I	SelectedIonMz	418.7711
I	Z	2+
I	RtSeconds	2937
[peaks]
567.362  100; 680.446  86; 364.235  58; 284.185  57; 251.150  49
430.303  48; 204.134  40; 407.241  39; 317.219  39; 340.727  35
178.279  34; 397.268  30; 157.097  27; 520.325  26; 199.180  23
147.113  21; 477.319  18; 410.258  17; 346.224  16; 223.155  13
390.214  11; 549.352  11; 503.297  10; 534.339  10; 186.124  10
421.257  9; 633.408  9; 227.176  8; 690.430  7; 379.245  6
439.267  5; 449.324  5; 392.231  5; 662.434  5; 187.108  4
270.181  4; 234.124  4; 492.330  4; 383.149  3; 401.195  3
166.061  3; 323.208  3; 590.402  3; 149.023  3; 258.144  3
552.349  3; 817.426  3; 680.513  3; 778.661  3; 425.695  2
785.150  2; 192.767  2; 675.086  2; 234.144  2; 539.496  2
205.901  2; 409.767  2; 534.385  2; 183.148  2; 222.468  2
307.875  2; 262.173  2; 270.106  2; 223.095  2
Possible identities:
1. [Carbamyl]-ILHLLGK | 85%
2. anything else | 15%
Modifications: carbamylation on the N-terminus; Calculated mass: 835.5280 Da; Precursor error: -0.4 ppm; Explained intensity: 79%; Bonds covered: 6 of 6; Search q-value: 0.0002; Residues the ladder does not order: none
Interpreted peaks: y1 (147.113), y2 (204.134), y3 (317.219), y4 (430.303), y5 (567.362), y5(2+) (284.185), y6 (680.446), y6(2+) (340.727), b1 (157.097), b2 (270.181), b3 (407.241), b4 (520.325), b5 (633.408), b6 (690.430), y2-H2O (186.124), y2-NH3 (187.108), a3 (379.245), a4 (492.330), a6 (662.434), parent-H2O(2+) (409.767), parent-NH3(2+) (410.258), int(LL-CO) (199.180), int(LH-CO) (223.155), int(LL) (227.176), int(LH) (251.150), int(LHL) (364.235), int(HLLG) (421.257), int(LHLL) (477.319)

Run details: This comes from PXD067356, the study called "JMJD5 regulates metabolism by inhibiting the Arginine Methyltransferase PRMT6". The study's record names Homo sapiens and Mus musculus. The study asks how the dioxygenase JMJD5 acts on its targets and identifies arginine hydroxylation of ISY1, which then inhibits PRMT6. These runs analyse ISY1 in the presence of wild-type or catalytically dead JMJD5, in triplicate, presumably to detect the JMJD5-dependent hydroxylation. PAC digest on HILIC beads (KingFisher) with trypsin; nanoLC on 25 cm Aurora C18 column, 70 min gradient; Orbitrap Fusion Lumos, DIA mode (45 windows). Proteins were proteolysed with trypsin. These are HCD spectra acquired on Orbitrap Fusion Lumos.